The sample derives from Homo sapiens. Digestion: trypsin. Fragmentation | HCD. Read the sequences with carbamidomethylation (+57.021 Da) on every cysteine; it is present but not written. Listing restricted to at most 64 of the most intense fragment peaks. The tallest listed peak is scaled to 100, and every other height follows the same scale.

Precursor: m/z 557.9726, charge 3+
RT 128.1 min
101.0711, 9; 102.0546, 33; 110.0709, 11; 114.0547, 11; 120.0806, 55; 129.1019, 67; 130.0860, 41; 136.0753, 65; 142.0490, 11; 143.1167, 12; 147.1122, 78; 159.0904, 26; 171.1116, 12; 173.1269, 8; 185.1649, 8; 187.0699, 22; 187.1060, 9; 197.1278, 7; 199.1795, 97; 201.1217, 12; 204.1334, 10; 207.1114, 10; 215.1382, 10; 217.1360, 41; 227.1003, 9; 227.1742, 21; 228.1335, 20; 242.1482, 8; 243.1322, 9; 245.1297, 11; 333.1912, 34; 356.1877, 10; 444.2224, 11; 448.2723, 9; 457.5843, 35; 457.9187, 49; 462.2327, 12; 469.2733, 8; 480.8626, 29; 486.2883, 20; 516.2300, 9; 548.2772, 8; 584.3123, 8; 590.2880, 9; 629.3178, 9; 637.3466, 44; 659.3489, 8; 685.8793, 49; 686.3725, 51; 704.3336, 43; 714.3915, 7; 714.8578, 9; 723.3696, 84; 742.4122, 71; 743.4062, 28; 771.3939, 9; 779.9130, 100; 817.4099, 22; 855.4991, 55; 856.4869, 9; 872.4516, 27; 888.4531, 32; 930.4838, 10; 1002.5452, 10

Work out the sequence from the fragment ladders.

Charge 3+ and m/z 557.9726 put the neutral mass of the precursor at 1670.896 Da.

y series, read from the C-terminus, starting from water plus a proton (19.018):
y1 147.1122: +128.0944 = K
y2 333.1912: +186.0790 = W
y3 462.2327: +129.0415 = E
y4 590.2880: +128.0553 = Q
y5 704.3336: +114.0456 = N
y6 817.4099: +113.0763 = L/I
What remains between the final y ion and the whole peptide (MH+)? 854.49 = residues left unassigned

b ions, from the N-terminus, starting at a proton (1.007):
b2 227.1742: +226.1669 = perhaps L/I + L/I
b? 742.4122: +515.2380 = residues left unassigned

The complement of y 817.4099 lies 113.09 from b 742.4122: L/I

What the steps support is (226.1669 Da)(515.2380 Da)LLNQEWK; they leave the rest open. I and L are not distinguished.

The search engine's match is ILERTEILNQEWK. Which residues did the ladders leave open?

226.1669 = IL (calculated 226.168)
515.2380 = ERTE (calculated 515.234)
Peptide mass: 1670.899 Da (calculated).

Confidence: 0.99
Fragment annotation: [(101.0711, "immonium Q"), (102.0546, "immonium E"), (129.1019, "y1-H2O"), (130.0860, "y1-NH3"), (147.1122, "y1"), (159.0904, "immonium W"), (199.1795, "a2"), (215.1382, "int(LE-CO)"), (227.1742, "b2"), (228.1335, "int(LN)"), (243.1322, "int(LE)"), (333.1912, "y2"), (444.2224, "y3-H2O"), (462.2327, "y3"), (469.2733, "int(ILNQ)"), (590.2880, "y4"), (704.3336, "y5"), (714.8578, "y11-NH3^2"), (723.3696, "y11^2"), (742.4122, "b6"), (771.3939, "y12-NH3^2"), (779.9130, "y12^2"), (817.4099, "y6")]